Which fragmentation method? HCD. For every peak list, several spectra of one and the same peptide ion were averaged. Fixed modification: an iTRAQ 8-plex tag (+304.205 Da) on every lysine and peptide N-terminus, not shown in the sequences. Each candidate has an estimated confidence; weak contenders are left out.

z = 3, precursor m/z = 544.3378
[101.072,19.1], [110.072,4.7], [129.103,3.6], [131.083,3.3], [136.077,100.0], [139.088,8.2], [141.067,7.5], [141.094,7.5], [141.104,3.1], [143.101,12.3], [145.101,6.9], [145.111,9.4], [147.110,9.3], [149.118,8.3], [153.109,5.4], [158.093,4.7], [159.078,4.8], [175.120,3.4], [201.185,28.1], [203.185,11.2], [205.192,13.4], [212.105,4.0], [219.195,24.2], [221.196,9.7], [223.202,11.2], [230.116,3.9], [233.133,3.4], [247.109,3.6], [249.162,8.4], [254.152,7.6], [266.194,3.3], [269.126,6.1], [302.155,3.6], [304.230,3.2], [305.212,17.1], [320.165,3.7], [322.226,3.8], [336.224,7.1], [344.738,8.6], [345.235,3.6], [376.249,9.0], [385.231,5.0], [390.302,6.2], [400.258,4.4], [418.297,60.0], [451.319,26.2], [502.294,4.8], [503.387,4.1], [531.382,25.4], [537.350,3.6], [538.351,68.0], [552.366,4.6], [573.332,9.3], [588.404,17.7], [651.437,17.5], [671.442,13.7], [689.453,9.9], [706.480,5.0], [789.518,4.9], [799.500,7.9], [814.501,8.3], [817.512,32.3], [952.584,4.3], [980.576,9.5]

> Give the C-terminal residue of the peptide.
Lysine, K.

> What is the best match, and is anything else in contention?
LLGTQYISK (confident)

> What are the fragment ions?
Imm-Q: 101.072
internal-GT-CO: 131.083
Imm-Y: 136.077
internal-GT-H2O: 141.067
internal-GT: 159.078
internal-TQ-H2O: 212.105
internal-TQ: 230.116
whole tag: 305.212
a1: 390.302
b1: 418.297
y1: 451.319
a2: 503.387
b2: 531.382
y2: 538.351
b3: 588.404
y3: 651.437
b4-H2O: 671.442
b4: 689.453
a5: 789.518
b5-H2O: 799.500
y4: 814.501
b5: 817.512
a6: 952.584
b6: 980.576

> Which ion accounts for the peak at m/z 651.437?
m/z 651.437 is due to y3, that is, the last 3 residues (ISK), charge 1+.

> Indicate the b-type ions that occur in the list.
b1, b2, b3, b4, b5 and b6.

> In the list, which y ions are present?
y1, y2, y3 and y4.